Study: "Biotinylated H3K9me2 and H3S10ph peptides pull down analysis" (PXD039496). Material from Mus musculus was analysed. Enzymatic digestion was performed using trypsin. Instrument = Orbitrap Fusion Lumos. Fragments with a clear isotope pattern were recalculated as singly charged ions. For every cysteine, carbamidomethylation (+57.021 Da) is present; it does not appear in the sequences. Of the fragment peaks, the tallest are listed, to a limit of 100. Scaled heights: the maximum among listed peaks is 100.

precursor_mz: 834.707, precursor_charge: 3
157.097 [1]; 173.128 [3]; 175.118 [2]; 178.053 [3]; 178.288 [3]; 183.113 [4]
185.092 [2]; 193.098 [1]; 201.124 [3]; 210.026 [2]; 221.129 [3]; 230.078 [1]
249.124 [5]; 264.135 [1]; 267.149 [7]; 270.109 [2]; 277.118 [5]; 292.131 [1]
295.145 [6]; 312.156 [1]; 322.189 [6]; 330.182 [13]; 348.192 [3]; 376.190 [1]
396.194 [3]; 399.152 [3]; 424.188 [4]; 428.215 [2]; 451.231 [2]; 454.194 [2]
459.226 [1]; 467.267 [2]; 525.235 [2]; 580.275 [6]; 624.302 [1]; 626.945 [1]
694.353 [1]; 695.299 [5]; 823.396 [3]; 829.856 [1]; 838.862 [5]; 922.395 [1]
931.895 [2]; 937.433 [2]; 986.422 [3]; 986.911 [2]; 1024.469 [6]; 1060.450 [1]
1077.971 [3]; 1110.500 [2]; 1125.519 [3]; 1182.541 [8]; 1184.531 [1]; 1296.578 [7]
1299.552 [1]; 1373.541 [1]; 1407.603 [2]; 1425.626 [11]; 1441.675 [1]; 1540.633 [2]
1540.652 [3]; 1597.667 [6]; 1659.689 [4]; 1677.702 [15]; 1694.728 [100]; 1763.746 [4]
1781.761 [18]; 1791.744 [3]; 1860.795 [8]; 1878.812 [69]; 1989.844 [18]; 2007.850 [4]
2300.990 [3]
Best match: VTFFEPSPGDENGTSNKDEEFR, secure
Elemental formula: C108H156N28O41 | Calculated monoisotopic mass: 2501.0983 Da | Explained intensity: 88% | Bond coverage: 20 of 21 | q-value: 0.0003 | Protein: Double-stranded RNA-binding protein Staufen homolog 1 (Stau1, Q9Z108) | Taxon: Mus musculus | Order taken from the database: V1-T2
Assignments:
| m/z | ion |
|---|---|
| 157.10 | internal-PS-CO |
| 173.13 | a2 |
| 175.12 | y1 |
| 183.11 | b2-H2O |
| 185.09 | internal-PS |
| 201.12 | b2 |
| 221.13 | internal-TF-CO |
| 249.12 | internal-TF |
| 267.15 | internal-FF-CO |
| 270.11 | internal-PGD |
| 277.12 | internal-FE |
| 295.15 | internal-FF |
| 322.19 | y2 |
| 330.18 | b3-H2O |
| 348.19 | b3 |
| 396.19 | internal-TFF |
| 399.15 | internal-PGDE |
| 424.19 | internal-FFE |
| 451.23 | y3 |
| 454.19 | internal-PSPGD |
| 525.24 | internal-TFFE |
| 580.28 | y4 |
| 624.30 | b5 |
| 695.30 | y5 |
| 823.40 | y6 |
| 838.86 | y15-H2O(2+) |
| 937.43 | y7 |
| 1024.47 | y8 |
| 1077.97 | y19(2+) |
| 1125.52 | y9 |
| 1182.54 | y10 |
| 1296.58 | y11 |
| 1407.60 | y12-H2O |
| 1425.63 | y12 |
| 1540.65 | y13 |
| 1597.67 | y14 |
| 1677.70 | y15-NH3 |
| 1694.73 | y15 |
| 1763.75 | y16-H2O |
| 1781.76 | y16 |
| 1860.80 | y17-H2O |
| 1878.81 | y17 |
| 1989.84 | y18-H2O |
| 2007.85 | y18 |